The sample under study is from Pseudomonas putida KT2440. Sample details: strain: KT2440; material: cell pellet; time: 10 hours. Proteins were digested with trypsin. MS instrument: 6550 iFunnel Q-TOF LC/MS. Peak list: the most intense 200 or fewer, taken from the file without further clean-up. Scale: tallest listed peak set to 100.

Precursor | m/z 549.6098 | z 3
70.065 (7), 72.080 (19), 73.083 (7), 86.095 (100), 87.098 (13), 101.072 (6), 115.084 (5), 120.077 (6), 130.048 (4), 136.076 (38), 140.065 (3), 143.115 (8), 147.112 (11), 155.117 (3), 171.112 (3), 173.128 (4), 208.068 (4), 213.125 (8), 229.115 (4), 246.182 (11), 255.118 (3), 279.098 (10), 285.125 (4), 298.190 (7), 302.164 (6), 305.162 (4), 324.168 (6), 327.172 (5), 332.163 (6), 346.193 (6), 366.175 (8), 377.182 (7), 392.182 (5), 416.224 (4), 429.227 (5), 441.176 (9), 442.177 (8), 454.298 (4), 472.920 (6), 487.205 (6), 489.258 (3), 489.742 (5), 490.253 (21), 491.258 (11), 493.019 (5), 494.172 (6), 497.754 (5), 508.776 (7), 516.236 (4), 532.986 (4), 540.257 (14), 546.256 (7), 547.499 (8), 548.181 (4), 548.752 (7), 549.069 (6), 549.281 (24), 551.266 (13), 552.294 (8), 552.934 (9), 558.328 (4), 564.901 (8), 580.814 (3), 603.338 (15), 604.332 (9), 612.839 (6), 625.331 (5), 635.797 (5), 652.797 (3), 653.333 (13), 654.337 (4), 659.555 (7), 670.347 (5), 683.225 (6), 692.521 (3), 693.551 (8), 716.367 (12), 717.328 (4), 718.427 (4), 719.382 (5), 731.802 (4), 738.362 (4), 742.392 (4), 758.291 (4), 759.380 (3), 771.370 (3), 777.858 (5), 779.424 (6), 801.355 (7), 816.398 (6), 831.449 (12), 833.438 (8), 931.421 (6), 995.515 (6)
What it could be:
  YYNVIYDIIEDVK	0.99
Modifications: none
Formula: C78H115N15O24
Share of listed intensity explained: 42%
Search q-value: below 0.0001
From protein: Translation initiation factor IF-2 (infB, Q88DV7)
Protein positions: 724-736
Taxon: Pseudomonas putida
Order not shown by the fragments: Y2-N3, V4-I5, E10-D11
Fragment matches: imm(L/I) at 86.095, imm(Y) at 136.076, y4 at 490.253, imm(V) at 72.080, y5 at 603.338, imm(L/I) iso1 at 87.098, b5 at 653.333, y7 at 831.449, y1 at 147.112, y2 at 246.182, y4 iso1 at 491.258, internal YD at 279.098, b3 at 441.176, internal YNV at 377.182, b7 at 931.421, b6 at 816.398, internal IYD at 392.182, y8^2 at 497.754, b5 iso1 at 654.337, y7^2 at 416.224, y12^2 at 742.392